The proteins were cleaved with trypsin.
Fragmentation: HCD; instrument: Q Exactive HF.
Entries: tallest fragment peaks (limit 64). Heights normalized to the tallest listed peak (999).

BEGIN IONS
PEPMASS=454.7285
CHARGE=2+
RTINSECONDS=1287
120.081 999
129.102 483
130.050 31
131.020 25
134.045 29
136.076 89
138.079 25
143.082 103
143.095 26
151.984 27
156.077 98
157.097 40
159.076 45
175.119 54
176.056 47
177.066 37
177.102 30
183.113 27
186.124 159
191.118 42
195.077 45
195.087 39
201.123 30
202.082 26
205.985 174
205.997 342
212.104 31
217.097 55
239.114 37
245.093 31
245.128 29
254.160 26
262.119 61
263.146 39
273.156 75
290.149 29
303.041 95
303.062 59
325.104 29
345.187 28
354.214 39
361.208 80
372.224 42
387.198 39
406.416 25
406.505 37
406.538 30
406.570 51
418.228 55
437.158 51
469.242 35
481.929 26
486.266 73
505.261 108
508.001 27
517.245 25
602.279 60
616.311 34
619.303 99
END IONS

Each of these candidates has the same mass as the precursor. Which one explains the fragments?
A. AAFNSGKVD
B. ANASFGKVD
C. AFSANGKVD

A - AAFNSGKVD.

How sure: 99%
Fragment ions: 120.081: imm. F, 134.045: y1+, 143.082: b2+, 273.156: int(SGK), 290.149: b3+, 361.208: y3+, 372.224: int(SGKV), 387.198: int(NSGK), 418.228: y4+, 505.261: y5+, 602.279: y6-NH3+, 619.303: y6+